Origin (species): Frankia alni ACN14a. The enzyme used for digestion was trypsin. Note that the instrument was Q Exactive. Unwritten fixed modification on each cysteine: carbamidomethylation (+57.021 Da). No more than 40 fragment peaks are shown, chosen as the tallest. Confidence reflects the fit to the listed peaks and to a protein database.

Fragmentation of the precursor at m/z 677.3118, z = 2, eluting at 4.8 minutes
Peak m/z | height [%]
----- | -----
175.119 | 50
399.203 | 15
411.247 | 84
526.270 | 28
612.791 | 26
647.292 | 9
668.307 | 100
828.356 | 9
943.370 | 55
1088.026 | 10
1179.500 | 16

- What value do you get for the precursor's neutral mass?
  The m/z less the proton mass (1.00728), all multiplied by 2, is 1352.609 Da.

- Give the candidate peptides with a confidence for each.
  EQSPDRDDHVR
Reliability: firm, 99%

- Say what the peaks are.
  - 175.119: y1
- 399.203: y6 2+
- 411.247: y3
- 526.270: y4
- 612.791: y10 2+
- 668.307: precursor-H2O 2+
- 828.356: b7
- 943.370: b8
- 1179.500: b10

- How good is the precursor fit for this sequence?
  Since the calculated m/z is 677.3107, the error works out to +1.6 ppm.

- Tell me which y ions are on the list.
  y1, y3, y4, y6 and y10.

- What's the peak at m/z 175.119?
  m/z: 175.119 | Ion: y1 | Description: the last residue (R), charge 1+

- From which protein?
  TetR-family transcriptional regulator (FRAAL0235, Q0RU31), residues 170 to 180.